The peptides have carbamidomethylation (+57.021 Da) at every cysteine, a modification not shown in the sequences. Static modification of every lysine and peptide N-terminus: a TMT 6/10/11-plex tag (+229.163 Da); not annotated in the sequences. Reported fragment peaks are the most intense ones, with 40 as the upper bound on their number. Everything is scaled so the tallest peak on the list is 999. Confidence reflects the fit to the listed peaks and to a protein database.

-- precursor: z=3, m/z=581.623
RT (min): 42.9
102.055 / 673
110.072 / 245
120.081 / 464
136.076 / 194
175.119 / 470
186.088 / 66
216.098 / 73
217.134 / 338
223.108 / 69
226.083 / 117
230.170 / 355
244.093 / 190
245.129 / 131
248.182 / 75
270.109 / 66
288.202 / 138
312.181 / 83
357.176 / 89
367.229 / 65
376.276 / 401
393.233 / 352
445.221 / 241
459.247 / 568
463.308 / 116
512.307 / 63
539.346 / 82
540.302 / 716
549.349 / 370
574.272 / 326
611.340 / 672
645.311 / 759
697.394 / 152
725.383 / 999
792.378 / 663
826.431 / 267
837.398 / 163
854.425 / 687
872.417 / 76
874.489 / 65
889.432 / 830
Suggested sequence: YFANEPFADFHR
Match confidence: 99%
Modified residues: only the fixed ones
Molecular formula: C80[13C]4H112N19[15N]O21
Calculated mass: 1741.8415 Da
Explained intensity: 86%
Bond coverage: 11 of 11
Source protein: Sortilin-related receptor (Sorl1, P0DSP1)
Protein positions: 405-416
Measured neutral mass: 1741.847 Da
Marked peaks:
725.383 → b(4)
889.432 → y(7)
645.311 → y(5)
540.302 → b(2)
854.425 → b(5)
102.055 → imm. E
611.340 → b(3)
792.378 → y(6)
459.247 → y(3)
175.119 → y(1)
120.081 → imm. F
230.170 → cleaved tag
393.233 → b(1)
217.134 → PF-28 internal
574.272 → y(4)
826.431 → a(5)
110.072 → imm. H
445.221 → y(7)^2
136.076 → imm. Y
244.093 → NE internal
837.398 → b(5)-17
245.129 → PF internal
226.083 → NE-18 internal
312.181 → y(2)
216.098 → NE-28 internal
186.088 → AN internal
512.307 → a(2)

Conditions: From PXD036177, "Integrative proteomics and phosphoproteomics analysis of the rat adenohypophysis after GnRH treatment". The specimen is from Rattus norvegicus. Sample details: material: adenohypophysis; multiplexed conditions: negative control and GnRH (gonadorelin) treated. Protein cleavage by trypsin. MS/MS on Q Exactive HF, fragmentation by HCD.